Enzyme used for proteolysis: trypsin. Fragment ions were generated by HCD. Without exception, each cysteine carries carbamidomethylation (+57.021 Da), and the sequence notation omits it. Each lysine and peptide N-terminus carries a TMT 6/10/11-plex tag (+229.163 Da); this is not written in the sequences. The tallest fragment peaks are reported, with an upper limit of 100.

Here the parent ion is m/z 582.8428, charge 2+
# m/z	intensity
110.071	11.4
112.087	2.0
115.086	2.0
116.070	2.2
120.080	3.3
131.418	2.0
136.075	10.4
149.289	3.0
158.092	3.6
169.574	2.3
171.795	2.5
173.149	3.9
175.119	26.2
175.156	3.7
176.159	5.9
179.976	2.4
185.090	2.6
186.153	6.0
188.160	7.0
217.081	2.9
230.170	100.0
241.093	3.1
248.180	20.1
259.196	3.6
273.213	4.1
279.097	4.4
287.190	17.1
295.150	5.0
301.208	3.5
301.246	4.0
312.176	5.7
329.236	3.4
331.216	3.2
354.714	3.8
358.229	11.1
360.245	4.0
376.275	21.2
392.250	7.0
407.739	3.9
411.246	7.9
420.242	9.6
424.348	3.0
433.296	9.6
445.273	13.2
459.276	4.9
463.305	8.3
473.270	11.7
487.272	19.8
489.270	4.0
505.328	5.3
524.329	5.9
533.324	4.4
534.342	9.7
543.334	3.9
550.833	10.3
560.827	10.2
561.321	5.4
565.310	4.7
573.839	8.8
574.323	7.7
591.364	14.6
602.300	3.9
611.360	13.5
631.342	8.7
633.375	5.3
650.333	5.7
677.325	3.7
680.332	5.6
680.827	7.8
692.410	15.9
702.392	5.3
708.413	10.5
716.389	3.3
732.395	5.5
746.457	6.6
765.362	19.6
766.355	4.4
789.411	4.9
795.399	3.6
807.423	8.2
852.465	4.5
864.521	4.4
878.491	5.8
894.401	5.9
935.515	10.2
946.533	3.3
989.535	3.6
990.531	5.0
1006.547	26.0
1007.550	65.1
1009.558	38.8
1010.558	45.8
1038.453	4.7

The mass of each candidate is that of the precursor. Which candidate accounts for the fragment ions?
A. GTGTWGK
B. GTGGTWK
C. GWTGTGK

Answer C: GWTGTGK.

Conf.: secure
Peak assignments: 376.275: y1 +K, 433.296: y2 +G, 534.342: y3 +T, 591.364: y4 +G, 692.410: y5 +T, 878.491: y6 +W, 287.190: b1 +G, 473.270: b2 +W, 574.323: b3 +T, 631.342: b4 +G, 732.395: b5 +T, 789.411: b6 +G, 259.196: a1, 445.273: a2, 573.839: parent-18(2+), 230.170: tag ion